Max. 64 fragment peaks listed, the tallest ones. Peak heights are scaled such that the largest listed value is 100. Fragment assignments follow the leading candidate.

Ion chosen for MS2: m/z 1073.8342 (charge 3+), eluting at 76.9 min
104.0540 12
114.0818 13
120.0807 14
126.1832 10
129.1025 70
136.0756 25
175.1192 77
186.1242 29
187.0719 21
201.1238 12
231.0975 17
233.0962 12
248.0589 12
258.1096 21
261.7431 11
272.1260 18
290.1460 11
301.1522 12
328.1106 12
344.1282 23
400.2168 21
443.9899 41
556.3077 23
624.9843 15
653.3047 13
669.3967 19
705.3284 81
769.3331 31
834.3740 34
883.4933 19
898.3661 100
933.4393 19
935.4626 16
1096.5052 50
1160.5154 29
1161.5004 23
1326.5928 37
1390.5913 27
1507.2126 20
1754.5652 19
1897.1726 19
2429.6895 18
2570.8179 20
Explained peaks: 175.1192 = y1 +R, 290.1460 = y2 +D, 769.3331 = y6, 898.3661 = y7 +E, 1160.5154 = y9 +YV, 1390.5913 = y11 +TE, 400.2168 = b4, 556.3077 = b6 +GV, 669.3967 = b7 +I, 883.4933 = b9 +DV, 705.3284 = y6-CH4SO, 834.3740 = y7-CH4SO, 933.4393 = y8-CH4SO, 1096.5052 = y9-CH4SO, 1326.5928 = y11-CH4SO, 129.1025 = a2, 186.1242 = internal GK, 187.0719 = internal GE, 201.1238 = internal TV, 231.0975 = internal ET, 233.0962 = internal TM, 258.1096 = internal GEA, 272.1260 = internal DGV, 301.1522 = internal GKD, 104.0540 = immonium M, 120.0807 = immonium F, 136.0756 = immonium Y
Sequence: VGKDGVIDVGEAQTMETVTEYVEGM(ox)QFDR
Certainty: 90%
Runners-up: none in contention
Modifications: oxidation on M25
Elemental formula: C136H215N35O51S2
Calculated mass: 3218.4748 Da
Precursor mass error: +1.9 ppm
Share of listed intensity explained: 75%
Bond coverage: 10 of 28
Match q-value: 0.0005
Source protein: Chaperonin GroEL (groEL, A0AA87TFM2)
Measured neutral mass: 3218.481 Da
Order not fixed by the main ion series: V1-D4, G5-V6, D8-V9, G10-V18, T19-E20, Y21-V22, G24-F27

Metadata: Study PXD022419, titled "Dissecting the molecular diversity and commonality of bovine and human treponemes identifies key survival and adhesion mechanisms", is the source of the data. Recorded for this sample: material: cell pellet. Digestion of the proteins employed trypsin. Spectra were acquired on Q Exactive.